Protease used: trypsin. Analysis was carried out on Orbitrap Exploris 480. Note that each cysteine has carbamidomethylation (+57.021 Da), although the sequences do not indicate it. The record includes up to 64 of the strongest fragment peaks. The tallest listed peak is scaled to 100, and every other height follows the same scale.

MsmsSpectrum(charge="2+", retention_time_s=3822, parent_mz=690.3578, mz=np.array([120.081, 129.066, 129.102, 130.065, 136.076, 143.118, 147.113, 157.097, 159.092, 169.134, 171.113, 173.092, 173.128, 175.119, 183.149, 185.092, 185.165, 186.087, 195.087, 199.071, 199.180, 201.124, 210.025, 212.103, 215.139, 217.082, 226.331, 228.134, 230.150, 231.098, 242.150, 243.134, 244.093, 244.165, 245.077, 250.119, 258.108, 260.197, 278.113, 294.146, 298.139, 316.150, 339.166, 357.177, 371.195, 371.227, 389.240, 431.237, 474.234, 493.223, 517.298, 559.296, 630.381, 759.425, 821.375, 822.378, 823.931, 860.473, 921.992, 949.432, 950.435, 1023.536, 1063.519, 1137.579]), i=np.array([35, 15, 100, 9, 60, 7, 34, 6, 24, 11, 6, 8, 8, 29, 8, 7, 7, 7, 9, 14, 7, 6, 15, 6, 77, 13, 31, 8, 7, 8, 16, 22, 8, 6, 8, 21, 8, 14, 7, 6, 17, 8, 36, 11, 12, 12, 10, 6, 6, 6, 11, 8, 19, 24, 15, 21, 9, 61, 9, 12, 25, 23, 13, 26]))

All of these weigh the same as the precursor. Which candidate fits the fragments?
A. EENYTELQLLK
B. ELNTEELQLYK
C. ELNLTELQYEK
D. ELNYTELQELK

Chosen: D (ELNYTELQELK).

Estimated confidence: almost certain, 99%
Fragment matches: [(129.102, "y1-H2O"), (136.076, "immonium Y"), (147.113, "y1"), (215.139, "a2"), (228.134, "internal-LN"), (231.098, "internal-TE"), (242.150, "internal-LQ"), (243.134, "b2"), (250.119, "internal-NY-CO"), (258.108, "internal-QE"), (260.197, "y2"), (278.113, "internal-NY"), (339.166, "b3-H2O"), (357.177, "b3"), (371.195, "internal-ELQ"), (371.227, "y3-H2O"), (389.240, "y3"), (517.298, "y4"), (630.381, "y5"), (759.425, "y6"), (860.473, "y7"), (1023.536, "y8"), (1137.579, "y9")]